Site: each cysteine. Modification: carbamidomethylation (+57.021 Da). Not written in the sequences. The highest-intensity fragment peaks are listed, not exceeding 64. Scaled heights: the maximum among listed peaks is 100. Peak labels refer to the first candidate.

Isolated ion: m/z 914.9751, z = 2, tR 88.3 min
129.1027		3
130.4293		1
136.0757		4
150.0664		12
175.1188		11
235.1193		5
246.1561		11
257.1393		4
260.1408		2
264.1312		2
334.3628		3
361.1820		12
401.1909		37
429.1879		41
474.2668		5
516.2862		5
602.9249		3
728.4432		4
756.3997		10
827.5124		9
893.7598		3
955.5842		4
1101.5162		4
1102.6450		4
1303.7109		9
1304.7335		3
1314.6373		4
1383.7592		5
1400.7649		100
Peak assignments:
- 175.1188: y1+ +R
- 516.2862: y5+
- 728.4432: y7+ +LV
- 827.5124: y8+ +V
- 1102.6450: y10+ +FQ
- 1303.7109: y12+ +SN
- 1400.7649: y13+ +P
- 429.1879: b4+
- 1101.5162: b10+
- 1383.7592: y13-NH3+
- 264.1312: a3+
- 401.1909: a4+
- 235.1193: HP internal
Matches:
* GSFHPSNFQVLVNGGIR	99%
Modifications: none | Chemical formula: C82H125N25O23 | Calculated mass: 1827.9380 Da | Bond coverage: 7 of 16 | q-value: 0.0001 | Observed mass: 1827.936 Da | Stretches of unproven order: G1-H4, S6-N7, F8-Q9, L11-V12, N13-I16

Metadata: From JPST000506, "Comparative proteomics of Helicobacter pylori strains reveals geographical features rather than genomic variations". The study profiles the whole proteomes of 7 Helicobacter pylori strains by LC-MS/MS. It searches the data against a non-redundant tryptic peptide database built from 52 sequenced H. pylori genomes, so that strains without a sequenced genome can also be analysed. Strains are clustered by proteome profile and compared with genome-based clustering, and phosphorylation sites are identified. Experimental condition: organism: Helicobacter pylori. Protease used: trypsin.